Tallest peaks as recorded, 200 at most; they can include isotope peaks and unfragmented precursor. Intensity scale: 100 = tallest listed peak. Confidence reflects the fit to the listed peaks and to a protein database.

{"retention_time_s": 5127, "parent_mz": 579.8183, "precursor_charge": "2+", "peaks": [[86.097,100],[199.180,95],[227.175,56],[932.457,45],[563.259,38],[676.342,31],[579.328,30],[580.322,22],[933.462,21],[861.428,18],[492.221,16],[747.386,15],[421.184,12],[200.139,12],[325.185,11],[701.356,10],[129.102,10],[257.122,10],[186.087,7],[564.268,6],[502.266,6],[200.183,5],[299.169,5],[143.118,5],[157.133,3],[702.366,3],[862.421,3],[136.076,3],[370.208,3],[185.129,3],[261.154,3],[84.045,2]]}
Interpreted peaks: 261.154 is y2; 421.184 is y3; 492.221 is y4; 563.259 is y5; 676.342 is y6; 747.386 is y7; 861.428 is y8; 932.457 is y9; 227.175 is b2; 129.102 is y1-H2O; 199.180 is a2; 157.133 is int. LA-CO; 185.129 is int. LA; 186.087 is int. AN; 257.122 is int. ANA; 299.169 is int. LAN; 370.208 is int. LANA; 86.097 is immonium L/I; 200.183 is a2 M+1; 933.462 is y9 M+1
Proposed sequence: LLANAIAAC[Carbamidomethyl]NK [secure, 99%]
Mods: carbamidomethylation on C9
Molecular formula: C49H87N15O15S
Calculated mass: 1157.6227 Da
Precursor error: -0.5 ppm
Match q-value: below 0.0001
Protein: Phosphoenolpyruvate synthase (ppsA, Q88L53)
Protein positions: 730-740

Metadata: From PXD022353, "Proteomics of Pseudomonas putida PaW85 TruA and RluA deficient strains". The sample analysed here came from Pseudomonas putida KT2440. Digest: trypsin. Data acquired on LTQ Orbitrap XL.